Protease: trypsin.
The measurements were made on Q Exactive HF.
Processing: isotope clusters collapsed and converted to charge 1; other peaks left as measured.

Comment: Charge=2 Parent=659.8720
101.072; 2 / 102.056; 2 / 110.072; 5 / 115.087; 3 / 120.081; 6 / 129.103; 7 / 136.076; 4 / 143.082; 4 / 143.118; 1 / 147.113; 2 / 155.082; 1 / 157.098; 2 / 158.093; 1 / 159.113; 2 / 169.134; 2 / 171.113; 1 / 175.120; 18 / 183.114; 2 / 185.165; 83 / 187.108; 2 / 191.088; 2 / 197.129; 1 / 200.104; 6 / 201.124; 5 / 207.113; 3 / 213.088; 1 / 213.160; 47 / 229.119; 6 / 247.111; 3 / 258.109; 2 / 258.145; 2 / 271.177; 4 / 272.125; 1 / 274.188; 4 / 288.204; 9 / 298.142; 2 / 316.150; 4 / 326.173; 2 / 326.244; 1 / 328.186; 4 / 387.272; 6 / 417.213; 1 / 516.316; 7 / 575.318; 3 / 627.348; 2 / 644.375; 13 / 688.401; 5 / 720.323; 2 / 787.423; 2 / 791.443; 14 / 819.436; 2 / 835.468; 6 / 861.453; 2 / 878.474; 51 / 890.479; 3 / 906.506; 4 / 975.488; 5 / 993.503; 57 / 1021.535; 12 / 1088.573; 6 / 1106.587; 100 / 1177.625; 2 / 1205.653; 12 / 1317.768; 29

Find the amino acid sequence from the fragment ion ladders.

Precursor record: m/z 659.8720 | charge 2+ | neutral mass 1317.729 Da.

Series: y; read from: C-terminus; start: water plus a proton (19.018):
y1 175.120: +156.102 = R
y2 274.188: +99.068 = V
y3 387.272: +113.084 = L/I
y4 516.316: +129.044 = E
y5 644.375: +128.059 = Q
y6 791.443: +147.068 = F
y7 878.474: +87.031 = S
y8 993.503: +115.029 = D
y9 1106.587: +113.084 = L/I
y10 1205.653: +99.066 = V
From the last y ion to the whole peptide (MH+): 113.08 = L/I

b ions, from the N-terminus, starting at a proton (1.007):
b2 213.160: +212.153 = tentatively L/I + V, order unknown
b3 326.244: +113.084 = L/I

The spectrum matches IVLDSFQEIVR, whose calculated mass is 1317.729 Da. The mass differences alone cannot distinguish L from I.

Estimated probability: 99%
Fragment matches: imm. Q = 101.072, imm. E = 102.056, imm. F = 120.081, y1-NH3 = 158.093, y1 = 175.120, a2 = 185.165, LD-CO internal = 201.124, b2 = 213.160, LD internal = 229.119, QE internal = 258.109, y2 = 274.188, LDS-H2O internal = 298.142, LDS internal = 316.150, b3 = 326.244, VLD internal = 328.186, y3 = 387.272, y4 = 516.316, y5-NH3 = 627.348, y5 = 644.375, y6 = 791.443, y7-NH3 = 861.453, y7 = 878.474, y8-H2O = 975.488, y8 = 993.503, y9-H2O = 1088.573, y9 = 1106.587, y10 = 1205.653